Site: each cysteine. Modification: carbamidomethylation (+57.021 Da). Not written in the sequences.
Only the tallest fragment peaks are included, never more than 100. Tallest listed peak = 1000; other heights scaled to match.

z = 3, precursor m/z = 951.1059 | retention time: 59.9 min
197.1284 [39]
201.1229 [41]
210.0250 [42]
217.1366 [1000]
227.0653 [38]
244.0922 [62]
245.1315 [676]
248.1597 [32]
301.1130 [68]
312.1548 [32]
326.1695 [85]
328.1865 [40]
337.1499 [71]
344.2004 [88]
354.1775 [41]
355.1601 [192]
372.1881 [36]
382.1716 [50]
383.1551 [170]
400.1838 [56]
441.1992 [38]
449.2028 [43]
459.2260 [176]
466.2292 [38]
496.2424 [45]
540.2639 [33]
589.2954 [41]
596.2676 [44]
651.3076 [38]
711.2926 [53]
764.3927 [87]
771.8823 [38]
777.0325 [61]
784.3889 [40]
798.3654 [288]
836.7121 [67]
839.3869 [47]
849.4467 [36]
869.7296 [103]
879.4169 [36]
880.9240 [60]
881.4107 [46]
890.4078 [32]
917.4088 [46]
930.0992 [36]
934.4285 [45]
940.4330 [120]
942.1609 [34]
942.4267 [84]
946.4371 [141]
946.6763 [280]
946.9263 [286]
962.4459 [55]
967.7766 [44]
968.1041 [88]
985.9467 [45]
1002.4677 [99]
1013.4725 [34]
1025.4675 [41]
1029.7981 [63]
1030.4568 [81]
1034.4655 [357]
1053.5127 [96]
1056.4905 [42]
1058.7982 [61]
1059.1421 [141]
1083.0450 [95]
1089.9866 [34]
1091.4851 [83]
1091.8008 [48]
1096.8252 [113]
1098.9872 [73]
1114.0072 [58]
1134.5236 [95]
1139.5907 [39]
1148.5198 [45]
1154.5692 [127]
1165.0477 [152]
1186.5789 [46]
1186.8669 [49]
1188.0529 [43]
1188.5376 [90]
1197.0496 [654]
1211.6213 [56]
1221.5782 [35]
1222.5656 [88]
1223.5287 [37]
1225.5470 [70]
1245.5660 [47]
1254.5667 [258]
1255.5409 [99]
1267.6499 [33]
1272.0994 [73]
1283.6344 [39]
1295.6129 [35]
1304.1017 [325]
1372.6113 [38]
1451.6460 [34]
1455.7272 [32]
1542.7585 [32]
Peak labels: 917.41 [y14++], 985.95 [y15++ +H], 1034.47 [y16++ +P], 1098.99 [y17++ +E], 1148.52 [y18++ +V], 1197.05 [y19++ +P], 1254.57 [y20++ +D], 836.71 [y20+++], 1304.10 [y21++ +V], 869.73 [y21+++], 245.13 [b2 +MI], 344.20 [b3 +V], 459.23 [b4 +D], 784.39 [b7 +PVE], 1223.53 [y9-H2O], 1025.47 [y16-H2O++], 1089.99 [y17-H2O++], 1188.05 [y19-H2O++], 1188.54 [y19-NH3++], 1245.57 [y20-H2O++], 1186.58 [b11-H2O], 217.14 [a2], 197.13 [int. PV], 312.15 [int. VDP], 326.17 [int. PVE], 328.19 [int. IVD], 441.20 [int. DPVE]
Top hit: MIVDPVEPHGEMKFQWDLNAWT(+79.97)K
Certainty: uncertain
Measured neutral mass: 2850.296 Da

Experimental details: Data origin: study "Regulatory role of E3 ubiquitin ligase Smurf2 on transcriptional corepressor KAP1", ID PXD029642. Organism of origin: Homo sapiens. Experimental condition: strain: HEK293T; material: cells; genotype: FLAG-KAP1 overexpression. enzyme=trypsin. Instrument: Q Exactive; fragmentation: HCD.